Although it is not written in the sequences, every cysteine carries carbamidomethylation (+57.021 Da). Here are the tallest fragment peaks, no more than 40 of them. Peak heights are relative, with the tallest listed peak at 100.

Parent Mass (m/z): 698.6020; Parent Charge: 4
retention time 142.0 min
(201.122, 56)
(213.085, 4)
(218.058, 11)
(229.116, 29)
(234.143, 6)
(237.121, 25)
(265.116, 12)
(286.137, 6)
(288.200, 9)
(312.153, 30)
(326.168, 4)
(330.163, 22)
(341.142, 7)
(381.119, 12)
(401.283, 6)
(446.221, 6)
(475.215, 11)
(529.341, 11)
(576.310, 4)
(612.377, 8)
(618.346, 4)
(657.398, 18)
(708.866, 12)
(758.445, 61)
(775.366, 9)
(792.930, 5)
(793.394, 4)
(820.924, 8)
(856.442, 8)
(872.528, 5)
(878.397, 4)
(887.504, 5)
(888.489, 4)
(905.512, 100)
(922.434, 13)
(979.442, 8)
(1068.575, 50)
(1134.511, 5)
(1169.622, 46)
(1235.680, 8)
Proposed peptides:
  INDRFEFPDQLPLDEFLQKPDSK, probability 90%
PTMs: none
Formula: C127H191N31O40
Theoretical neutral mass: 2790.3865 Da
Share of listed intensity explained: 10%
Bonds covered: 7 of 22
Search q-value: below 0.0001
Identified fragments: 234.143 y2, 446.221 y4, 708.866 y12^2, 775.366 b6, 793.394 b13^2, 820.924 y14-NH3^2, 922.434 b7, 1134.511 b9

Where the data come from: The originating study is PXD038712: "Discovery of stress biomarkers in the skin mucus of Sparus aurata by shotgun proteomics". The sample was sourced from Sparus aurata. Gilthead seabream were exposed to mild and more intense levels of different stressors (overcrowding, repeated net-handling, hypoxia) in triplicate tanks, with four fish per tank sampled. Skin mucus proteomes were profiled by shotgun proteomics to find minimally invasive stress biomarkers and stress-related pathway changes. The protease here was trypsin. The spectra were recorded on Q Exactive.